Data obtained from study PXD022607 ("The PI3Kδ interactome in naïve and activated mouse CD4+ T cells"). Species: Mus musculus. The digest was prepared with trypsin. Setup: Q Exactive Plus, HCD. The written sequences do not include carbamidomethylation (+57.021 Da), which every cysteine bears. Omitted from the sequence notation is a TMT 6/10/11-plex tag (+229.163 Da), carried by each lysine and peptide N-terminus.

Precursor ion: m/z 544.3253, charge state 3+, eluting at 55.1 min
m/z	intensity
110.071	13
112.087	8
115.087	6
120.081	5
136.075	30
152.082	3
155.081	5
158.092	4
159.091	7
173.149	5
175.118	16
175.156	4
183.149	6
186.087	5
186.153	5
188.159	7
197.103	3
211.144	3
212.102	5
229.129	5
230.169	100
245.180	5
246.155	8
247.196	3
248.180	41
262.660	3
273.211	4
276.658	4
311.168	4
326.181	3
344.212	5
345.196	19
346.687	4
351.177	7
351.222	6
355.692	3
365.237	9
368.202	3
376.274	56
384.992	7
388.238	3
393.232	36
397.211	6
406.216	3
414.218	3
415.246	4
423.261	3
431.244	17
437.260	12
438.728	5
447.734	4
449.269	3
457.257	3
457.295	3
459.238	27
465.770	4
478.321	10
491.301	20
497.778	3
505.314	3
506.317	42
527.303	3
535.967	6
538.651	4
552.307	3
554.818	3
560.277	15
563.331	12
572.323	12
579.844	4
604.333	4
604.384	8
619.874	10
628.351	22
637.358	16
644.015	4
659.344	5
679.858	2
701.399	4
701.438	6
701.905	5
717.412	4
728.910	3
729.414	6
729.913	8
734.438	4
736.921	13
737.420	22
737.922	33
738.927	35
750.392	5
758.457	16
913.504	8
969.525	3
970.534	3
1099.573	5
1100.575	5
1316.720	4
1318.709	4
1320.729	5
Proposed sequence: YIPNRGPLDK
How sure: 0.99
Competing matches: nothing close
Mods: only the fixed ones
Theoretical neutral mass: 1629.9608 Da
Explained intensity: 45%
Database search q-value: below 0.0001
Peak identities: y1 = 376.274, y2 = 491.301, y2^2 = 246.155, y3 = 604.384, y4 = 701.438, y4^2 = 351.222, y5 = 758.457, y8^2 = 563.331, y9^2 = 619.874, b1 = 393.232, b2 = 506.317, b4 = 717.412, b5^2 = 437.260, b6^2 = 465.770, b9^2 = 628.351, y6-NH3^2 = 449.269, y8-NH3^2 = 554.818, b6-NH3 = 913.504, b6-NH3^2 = 457.257, a1 = 365.237, a2 = 478.321, precursor-NH3^3 = 538.651, int PNR = 368.202, R-NH3 immonium = 112.087, Y immonium = 136.075, intact tag = 230.169